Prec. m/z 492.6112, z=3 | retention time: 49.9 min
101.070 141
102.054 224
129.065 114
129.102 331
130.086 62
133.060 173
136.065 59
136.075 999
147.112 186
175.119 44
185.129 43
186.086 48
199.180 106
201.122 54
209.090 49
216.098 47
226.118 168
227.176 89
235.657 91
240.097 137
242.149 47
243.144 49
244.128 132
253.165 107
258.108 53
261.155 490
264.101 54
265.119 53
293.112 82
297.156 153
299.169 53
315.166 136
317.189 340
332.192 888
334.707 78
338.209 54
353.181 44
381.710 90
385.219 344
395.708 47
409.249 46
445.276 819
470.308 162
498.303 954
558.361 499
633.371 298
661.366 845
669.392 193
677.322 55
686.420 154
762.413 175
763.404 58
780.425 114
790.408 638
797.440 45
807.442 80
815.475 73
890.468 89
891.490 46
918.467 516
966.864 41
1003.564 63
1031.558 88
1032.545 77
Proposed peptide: IRDLYEQLIANK
Probability: 0.99
Chemical formula: C66H110N18O20
Theoretical neutral mass: 1474.8144 Da
Mass error: -1.8 ppm
Share of listed intensity explained: 82%
Bond coverage: 9 of 11
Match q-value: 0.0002
Protein: Phosphoribulokinase, chloroplastic (At1g32060, P25697)
Organism: Arabidopsis thaliana
Precursor neutral mass: 1474.812 Da
Fragment assignments:
| m/z | ion |
|---|---|
| 147.112 | y1 |
| 261.155 | y2 |
| 332.192 | y3 |
| 445.276 | y4 |
| 558.361 | y5 |
| 686.420 | y6 |
| 385.219 | b3 |
| 498.303 | b4 |
| 661.366 | b5 |
| 790.408 | b6 |
| 395.708 | b6^2+ |
| 918.467 | b7 |
| 1031.558 | b8 |
| 129.102 | y1-H2O |
| 130.086 | y1-NH3 |
| 243.144 | y2-H2O |
| 244.128 | y2-NH3 |
| 315.166 | y3-NH3 |
| 669.392 | y6-NH3 |
| 253.165 | b2-NH3 |
| 470.308 | a4 |
| 633.371 | a5 |
| 762.413 | a6 |
| 890.468 | a7 |
| 185.129 | internal IA |
| 186.086 | internal AN |
| 199.180 | internal LI-CO |
| 227.176 | internal LI |
| 240.097 | internal EQ-H2O |
| 242.149 | internal QL |
| 258.108 | internal EQ |
| 265.119 | internal YE-CO |
| 293.112 | internal YE |
| 299.169 | internal IAN |
| 101.070 | imm Q |
| 102.054 | imm E |
| 136.075 | imm Y |

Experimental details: Sample origin: Arabidopsis thaliana. Experimental condition: material: seedlings; time: 1 week old; genotype: wild type; treatment: GFP-Trap pull-down; extract: GFP-Trap immunoprecipitate, on-bead digest. Cleavage enzyme: trypsin. Spectra were acquired by HCD fragmentation; the instrument was Orbitrap Eclipse.